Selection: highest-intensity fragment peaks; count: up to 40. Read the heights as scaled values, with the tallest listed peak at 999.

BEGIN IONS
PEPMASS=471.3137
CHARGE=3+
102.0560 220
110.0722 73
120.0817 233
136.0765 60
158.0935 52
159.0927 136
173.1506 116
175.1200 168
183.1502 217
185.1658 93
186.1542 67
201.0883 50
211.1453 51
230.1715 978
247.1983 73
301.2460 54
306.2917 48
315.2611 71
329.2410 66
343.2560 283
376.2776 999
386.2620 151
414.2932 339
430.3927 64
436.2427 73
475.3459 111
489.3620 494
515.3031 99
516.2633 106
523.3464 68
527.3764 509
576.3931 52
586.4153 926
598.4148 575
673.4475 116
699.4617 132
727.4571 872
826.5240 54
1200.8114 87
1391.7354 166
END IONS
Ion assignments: 376.2776 (y1), 230.1715 (tag ion), 586.4153 (y3), 727.4571 (b5), 598.4148 (b4), 527.3764 (b3), 489.3620 (y2), 414.2932 (b2), 343.2560 (b1), 102.0560 (immonium E), 183.1502 (internal PL-CO), 699.4617 (a5), 315.2611 (a1), 826.5240 (b6), 211.1453 (internal PL), 201.0883 (internal AE)
ID: [+229.1629]-LALAEVPLK[+229.1629]
Chance of being right: 99%
Modified residues: a TMT 6/10/11-plex tag on the N-terminus and a TMT 6/10/11-plex tag on K9; Molecular formula: C61[13C]8H120N12[15N]2O16; Theoretical neutral mass: 1410.9216 Da; Error: -1.6 ppm; Share of listed intensity explained: 74%; Bonds covered: 8 of 8; Protein's organism: Cupriavidus necator; Stretches of unproven order: none

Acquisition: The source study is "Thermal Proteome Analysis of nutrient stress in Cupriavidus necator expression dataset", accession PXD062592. Species: Cupriavidus necator H16. Recorded for this sample: strain: H16; material: cells. Digestion of the proteins employed trypsin. The data come from Q Exactive. Charge deconvolution was applied to those fragments whose charge was readable.